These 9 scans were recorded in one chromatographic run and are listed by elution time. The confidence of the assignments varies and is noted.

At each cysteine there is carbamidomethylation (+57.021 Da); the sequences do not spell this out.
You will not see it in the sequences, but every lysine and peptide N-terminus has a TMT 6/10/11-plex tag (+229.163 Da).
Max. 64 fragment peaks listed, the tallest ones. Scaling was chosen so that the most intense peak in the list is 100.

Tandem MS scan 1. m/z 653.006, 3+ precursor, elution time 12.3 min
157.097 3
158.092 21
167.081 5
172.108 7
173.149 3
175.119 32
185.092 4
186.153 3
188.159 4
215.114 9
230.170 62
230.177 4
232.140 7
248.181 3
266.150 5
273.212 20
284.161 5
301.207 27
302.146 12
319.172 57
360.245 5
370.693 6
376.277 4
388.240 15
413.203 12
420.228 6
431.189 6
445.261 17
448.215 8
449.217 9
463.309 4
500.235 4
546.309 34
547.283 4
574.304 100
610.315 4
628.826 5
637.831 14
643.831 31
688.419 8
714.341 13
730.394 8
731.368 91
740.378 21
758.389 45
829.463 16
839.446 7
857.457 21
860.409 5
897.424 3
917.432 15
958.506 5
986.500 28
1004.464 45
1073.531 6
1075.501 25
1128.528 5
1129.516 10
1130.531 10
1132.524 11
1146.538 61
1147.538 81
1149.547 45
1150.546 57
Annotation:
376.277: y1
463.309: y2
688.419: y4
610.315: b3
897.424: b6
449.217: b6^2
230.170: whole tag
Possible peptides:
* HNETADEAATPQSK: probable
Modified residues: only the fixed ones
Monoisotopic mass: 1955.9954 Da
Species: Rattus norvegicus
Precursor neutral mass: 1955.996 Da
Probable co-eluting peptide: ASGEPSVESGR (2+, m/z 652.84): y1 175.119, y2 232.140, y3 319.172, b2 388.240, b3 445.261, y4 448.215, y5 547.283, b4 574.304, y7 731.368, b6 758.389, b7 857.457, y8 860.409, y9 917.432, b8 986.500, y10 1004.464, b9 1073.531

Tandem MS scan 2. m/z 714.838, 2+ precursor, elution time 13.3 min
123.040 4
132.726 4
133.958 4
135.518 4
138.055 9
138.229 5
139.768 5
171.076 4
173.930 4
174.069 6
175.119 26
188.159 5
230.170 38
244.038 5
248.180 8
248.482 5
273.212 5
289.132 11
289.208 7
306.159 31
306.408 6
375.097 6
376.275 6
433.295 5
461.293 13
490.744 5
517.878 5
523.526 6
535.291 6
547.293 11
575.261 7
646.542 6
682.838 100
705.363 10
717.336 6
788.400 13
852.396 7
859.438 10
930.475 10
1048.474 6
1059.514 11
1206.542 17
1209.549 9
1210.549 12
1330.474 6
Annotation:
175.119: y1
306.159: y2
547.293: b3
705.363: b5
852.396: b6
289.132: y2-NH3
717.336: y7-CH4SO
1048.474: y10-CH4SO
788.400: b6-CH4SO
859.438: b7-CH4SO
930.475: b8-CH4SO
1059.514: b9-CH4SO
289.208: a1
682.838: precursor-CH4SO^2
230.170: whole tag
Possible peptides:
* STETGM(+15.99)AAEMR: secure
Modified residues: oxidation on M6
Monoisotopic mass: 1427.6588 Da
Species: Rattus norvegicus
Precursor neutral mass: 1427.661 Da

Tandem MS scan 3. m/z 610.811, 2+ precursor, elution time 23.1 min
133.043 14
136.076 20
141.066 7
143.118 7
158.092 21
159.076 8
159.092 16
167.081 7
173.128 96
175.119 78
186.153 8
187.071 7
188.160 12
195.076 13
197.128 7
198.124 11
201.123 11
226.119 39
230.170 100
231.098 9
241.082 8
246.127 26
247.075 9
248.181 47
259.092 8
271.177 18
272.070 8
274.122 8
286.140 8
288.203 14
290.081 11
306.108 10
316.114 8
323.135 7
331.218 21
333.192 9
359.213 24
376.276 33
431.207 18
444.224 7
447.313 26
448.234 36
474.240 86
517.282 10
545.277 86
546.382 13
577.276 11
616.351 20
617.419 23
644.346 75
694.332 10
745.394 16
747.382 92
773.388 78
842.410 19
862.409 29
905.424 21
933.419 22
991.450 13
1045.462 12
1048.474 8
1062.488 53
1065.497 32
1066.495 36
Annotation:
175.119: y1
288.203: y2
448.234: y3
577.276: y4
747.382: y6
862.409: y7
359.213: b1
474.240: b2
545.277: b3
644.346: b4
773.388: b5
933.419: b6
158.092: y1-NH3
271.177: y2-NH3
431.207: y3-NH3
331.218: a1
517.282: a3
616.351: a4
745.394: a5
905.424: a6
159.076: DA-CO internal
187.071: DA internal
246.127: CL-CO internal
272.070: EC-H2O internal
274.122: CL internal
286.140: DAV internal
290.081: EC internal
133.043: immonium C(cam)
230.170: whole tag
Possible peptides:
* EDAVECLR: secure
Modified residues: only the fixed ones
Monoisotopic mass: 1219.6070 Da
Species: Rattus norvegicus
Precursor neutral mass: 1219.607 Da

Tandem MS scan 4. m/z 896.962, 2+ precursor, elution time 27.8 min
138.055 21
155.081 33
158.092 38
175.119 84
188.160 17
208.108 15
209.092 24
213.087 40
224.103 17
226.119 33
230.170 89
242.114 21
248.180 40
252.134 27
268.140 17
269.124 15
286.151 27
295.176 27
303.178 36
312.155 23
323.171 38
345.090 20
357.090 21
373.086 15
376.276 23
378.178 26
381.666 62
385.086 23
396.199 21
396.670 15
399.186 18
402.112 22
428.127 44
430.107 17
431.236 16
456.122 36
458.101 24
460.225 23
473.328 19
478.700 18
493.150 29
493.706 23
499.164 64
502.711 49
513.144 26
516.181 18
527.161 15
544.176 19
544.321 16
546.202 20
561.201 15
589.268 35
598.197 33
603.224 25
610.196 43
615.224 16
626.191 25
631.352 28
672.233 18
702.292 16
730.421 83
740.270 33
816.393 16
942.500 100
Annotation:
376.276: y1
460.225: b2
589.268: b3
816.393: b5
230.170: whole tag
Possible peptides:
* DDEVQCIQAEK: uncertain
Precursor neutral mass: 1791.909 Da

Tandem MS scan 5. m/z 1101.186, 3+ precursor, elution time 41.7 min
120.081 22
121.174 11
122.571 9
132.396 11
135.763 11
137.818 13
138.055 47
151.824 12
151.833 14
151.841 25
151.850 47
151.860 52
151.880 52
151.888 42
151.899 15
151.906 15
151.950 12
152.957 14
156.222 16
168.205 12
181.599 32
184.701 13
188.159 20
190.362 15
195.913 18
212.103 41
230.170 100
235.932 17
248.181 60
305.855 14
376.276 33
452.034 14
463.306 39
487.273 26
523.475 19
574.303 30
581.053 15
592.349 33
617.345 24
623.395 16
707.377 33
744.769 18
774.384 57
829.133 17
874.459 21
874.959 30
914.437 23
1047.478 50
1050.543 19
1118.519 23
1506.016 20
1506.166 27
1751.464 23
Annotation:
376.276: y1
463.306: y2
592.349: y3
707.377: y4
1050.543: y7
487.273: b3
574.303: b4
774.384: b6
1047.478: b9
1118.519: b10
914.437: b8-H2O
120.081: immonium F
230.170: whole tag
Possible peptides:
* GAESAESADAAIM(+15.99)NNDPNFTETIDESK: probable
Modified residues: oxidation on M13
Monoisotopic mass: 3300.5346 Da
Species: Rattus norvegicus
Precursor neutral mass: 3300.536 Da

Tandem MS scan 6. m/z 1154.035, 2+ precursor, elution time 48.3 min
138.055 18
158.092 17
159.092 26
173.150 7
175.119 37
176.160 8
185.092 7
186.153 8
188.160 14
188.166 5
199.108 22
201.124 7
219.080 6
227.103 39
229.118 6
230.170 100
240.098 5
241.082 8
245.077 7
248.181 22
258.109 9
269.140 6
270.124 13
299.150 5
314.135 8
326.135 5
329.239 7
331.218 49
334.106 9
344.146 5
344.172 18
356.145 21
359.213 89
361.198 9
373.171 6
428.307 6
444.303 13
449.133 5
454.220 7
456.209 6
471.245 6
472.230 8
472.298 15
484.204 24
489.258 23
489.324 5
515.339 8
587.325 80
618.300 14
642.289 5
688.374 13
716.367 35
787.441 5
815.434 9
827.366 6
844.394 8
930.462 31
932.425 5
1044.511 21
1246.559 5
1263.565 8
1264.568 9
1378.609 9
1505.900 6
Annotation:
175.119: y1
361.198: y2
489.258: y3
618.300: y4
844.394: y6
1044.511: y8
1246.559: y10
359.213: b1
472.298: b2
587.325: b3
716.367: b4
815.434: b5
930.462: b6
1263.565: b9
158.092: y1-NH3
344.172: y2-NH3
471.245: y3-H2O
472.230: y3-NH3
827.366: y6-NH3
331.218: a1
444.303: a2
688.374: a4
787.441: a5
185.092: SP internal
199.108: PE-CO internal
201.124: LS internal
219.080: MS internal
227.103: PE internal
229.118: ID internal
240.098: EQ-H2O internal
245.077: DE internal
258.109: EQ internal
314.135: SPE internal
326.135: DEV-H2O internal
334.106: DMS internal
344.146: DEV internal
356.145: PEE internal
449.133: DMSD internal
484.204: PEEQ internal
159.092: immonium W
230.170: whole tag
1264.568: b9+i
Possible peptides:
* EIDEVDMSDLSPEEQWR: secure
Modified residues: only the fixed ones
Monoisotopic mass: 2306.0575 Da
Precursor neutral mass: 2306.055 Da

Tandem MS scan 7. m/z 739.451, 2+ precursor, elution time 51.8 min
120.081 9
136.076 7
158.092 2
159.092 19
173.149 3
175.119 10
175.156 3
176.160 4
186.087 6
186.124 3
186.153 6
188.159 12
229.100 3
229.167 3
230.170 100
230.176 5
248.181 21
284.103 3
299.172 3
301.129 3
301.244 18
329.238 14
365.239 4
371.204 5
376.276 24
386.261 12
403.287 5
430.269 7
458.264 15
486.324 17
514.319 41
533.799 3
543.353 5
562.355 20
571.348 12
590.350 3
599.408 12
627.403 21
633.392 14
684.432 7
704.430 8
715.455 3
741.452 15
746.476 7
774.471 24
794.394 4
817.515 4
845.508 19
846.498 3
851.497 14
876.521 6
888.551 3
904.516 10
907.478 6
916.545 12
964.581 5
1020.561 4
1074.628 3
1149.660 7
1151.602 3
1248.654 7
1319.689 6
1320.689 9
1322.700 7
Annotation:
376.276: y1
562.355: y2
633.392: y3
704.430: y4
851.497: y5
964.581: y6
1149.660: y8
329.238: b1
386.261: b2
514.319: b3
627.403: b4
774.471: b5
845.508: b6
916.545: b7
301.244: a1
486.324: a3
599.408: a4
746.476: a5
817.515: a6
888.551: a7
158.092: GQ-CO internal
186.087: GQ internal
299.172: GQL internal
120.081: immonium F
159.092: immonium W
230.170: whole tag
Possible peptides:
* VGQLFAAWK: favoured
* VGQIFAAWK: outside chance
Mass alone cannot separate the I and L versions.
Precursor neutral mass: 1476.887 Da
Probable co-eluting peptide: PMILGYWNVR (2+, m/z 739.41): y1 175.119, b2 458.264, b3 571.348, b4 684.432, b5 741.452, y6 794.394, b6 904.516, y7 907.478, y8 1020.561, y9 1151.602

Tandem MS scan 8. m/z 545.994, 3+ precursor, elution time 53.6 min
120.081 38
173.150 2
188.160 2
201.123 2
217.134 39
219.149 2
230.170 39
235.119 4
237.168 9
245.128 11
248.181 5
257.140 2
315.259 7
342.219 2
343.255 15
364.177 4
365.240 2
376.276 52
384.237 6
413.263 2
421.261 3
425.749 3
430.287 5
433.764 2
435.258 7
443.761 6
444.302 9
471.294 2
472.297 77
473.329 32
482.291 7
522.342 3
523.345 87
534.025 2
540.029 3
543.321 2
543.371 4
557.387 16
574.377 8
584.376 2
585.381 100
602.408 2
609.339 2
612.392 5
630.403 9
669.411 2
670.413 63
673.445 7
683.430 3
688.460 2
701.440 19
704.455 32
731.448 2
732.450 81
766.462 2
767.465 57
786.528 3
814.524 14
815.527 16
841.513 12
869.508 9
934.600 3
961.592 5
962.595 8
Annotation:
376.276: y1
523.345: y2
670.413: y3
767.465: y4
384.237: y4^2
343.255: b1
472.297: b2
585.381: b3
732.450: b4
869.508: b5
435.258: b5^2
315.259: a1
444.302: a2
557.387: a3
704.455: a4
841.513: a5
217.134: PF-CO internal
235.119: HP internal
245.128: PF internal
120.081: immonium F
230.170: whole tag
Possible peptides:
* LELFHPFFK: secure
Modified residues: only the fixed ones
Monoisotopic mass: 1634.9590 Da
Precursor neutral mass: 1634.960 Da

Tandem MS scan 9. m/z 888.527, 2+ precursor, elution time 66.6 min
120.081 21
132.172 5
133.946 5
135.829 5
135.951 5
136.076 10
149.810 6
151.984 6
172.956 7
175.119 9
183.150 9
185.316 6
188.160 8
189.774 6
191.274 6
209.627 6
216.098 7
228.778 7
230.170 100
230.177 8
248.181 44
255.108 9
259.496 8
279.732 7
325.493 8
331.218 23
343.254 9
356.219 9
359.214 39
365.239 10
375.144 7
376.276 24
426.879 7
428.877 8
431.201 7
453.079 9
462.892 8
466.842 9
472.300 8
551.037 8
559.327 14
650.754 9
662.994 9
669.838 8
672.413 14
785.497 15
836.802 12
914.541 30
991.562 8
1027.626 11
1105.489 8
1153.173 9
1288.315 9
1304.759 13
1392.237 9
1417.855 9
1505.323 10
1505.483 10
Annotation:
175.119: y1
991.562: y8
1304.759: y11
1417.855: y12
359.214: b1
472.300: b2
559.327: b3
672.413: b4
785.497: b5
914.541: b6
1027.626: b7
331.218: a1
356.219: ILE internal
120.081: immonium F
230.170: whole tag
Possible peptides:
* ELSILELLNTVFR: secure
Modified residues: only the fixed ones
Monoisotopic mass: 1775.0396 Da
Species: Rattus norvegicus
Precursor neutral mass: 1775.039 Da

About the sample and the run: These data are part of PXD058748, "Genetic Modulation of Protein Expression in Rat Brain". organism=Rattus norvegicus. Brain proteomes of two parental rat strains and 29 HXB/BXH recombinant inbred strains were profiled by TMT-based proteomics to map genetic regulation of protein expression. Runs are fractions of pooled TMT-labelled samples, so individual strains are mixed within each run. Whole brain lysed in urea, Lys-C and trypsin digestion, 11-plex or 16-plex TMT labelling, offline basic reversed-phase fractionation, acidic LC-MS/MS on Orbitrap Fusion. Experimental condition: material: whole brain. For digestion, trypsin was used. Tandem mass spectra were obtained on Orbitrap Fusion by means of HCD fragmentation.